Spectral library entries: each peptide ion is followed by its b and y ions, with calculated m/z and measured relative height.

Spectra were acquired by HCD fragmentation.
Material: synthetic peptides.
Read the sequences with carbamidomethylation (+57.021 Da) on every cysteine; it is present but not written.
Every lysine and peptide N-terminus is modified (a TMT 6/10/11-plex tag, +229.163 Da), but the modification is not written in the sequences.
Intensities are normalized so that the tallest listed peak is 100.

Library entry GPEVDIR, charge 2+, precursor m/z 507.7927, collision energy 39
175.119	20	y1+
287.192	6	b1+
288.203	100	y2+
513.287	6	b3+
612.355	3	b4+
727.382	22	b5+
728.394	7	y6+

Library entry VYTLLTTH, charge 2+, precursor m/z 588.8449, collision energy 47
156.077	100	y1+
257.124	12	y2+
329.239	39	b1+
358.172	2	y3+
492.302	35	b2+
593.350	53	b3+
706.434	20	b4+
819.518	3	b5+

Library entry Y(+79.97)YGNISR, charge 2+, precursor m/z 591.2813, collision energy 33
175.119	100	y1+
262.151	49	y2+
375.235	19	y3+
473.200	28	b1+
489.278	13	y4+
546.299	9	y5+
636.263	13	b2+
693.285	16	b3+
709.363	19	y6+
807.328	76	b4+
920.412	45	b5+
1007.444	22	b6+